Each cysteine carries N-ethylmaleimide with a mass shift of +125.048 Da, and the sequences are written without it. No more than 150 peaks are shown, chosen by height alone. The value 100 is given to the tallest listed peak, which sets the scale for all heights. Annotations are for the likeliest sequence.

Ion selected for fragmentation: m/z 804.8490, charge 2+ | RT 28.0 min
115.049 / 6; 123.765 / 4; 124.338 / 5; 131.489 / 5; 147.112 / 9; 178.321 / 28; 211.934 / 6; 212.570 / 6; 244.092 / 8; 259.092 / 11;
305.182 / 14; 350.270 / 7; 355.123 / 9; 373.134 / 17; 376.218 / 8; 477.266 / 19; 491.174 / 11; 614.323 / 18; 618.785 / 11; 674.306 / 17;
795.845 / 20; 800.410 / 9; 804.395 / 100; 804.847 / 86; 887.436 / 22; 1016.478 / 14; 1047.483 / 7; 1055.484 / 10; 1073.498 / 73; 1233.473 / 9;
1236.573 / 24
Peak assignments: 115.05 -> b(2), 147.11 -> y(1), 244.09 -> b(3), 259.09 -> internal EE, 305.18 -> y(3), 355.12 -> b(4)-H2O, 373.13 -> b(4), 376.22 -> y(4), 477.27 -> y(5), 614.32 -> y(6), 618.79 -> y(11)++, 674.31 -> y(12)-H2O++, 795.85 -> precursor-H2O++, 800.41 -> y(7), 804.85 -> precursor++, 887.44 -> y(8), 1016.48 -> y(9), 1055.48 -> y(10)-H2O, 1073.50 -> y(10), 1233.47 -> b(11), 1236.57 -> y(11)
Hits: {"GGEEYGESWHTAGTK": "99%"}
Calculated monoisotopic mass: 1607.6852 Da; Precursor mass error: -1.1 ppm; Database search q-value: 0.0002; Order not fixed by the main ion series: G13-T14

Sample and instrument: Species in the dataset: Yarrowia lipolytica and Rhodotorula toruloides. Recorded for this sample: strain: IFO0880; material: cells; method: label-free data-dependent acquisition, Orbitrap Fusion Lumos. Digestion: trypsin. These are HCD spectra.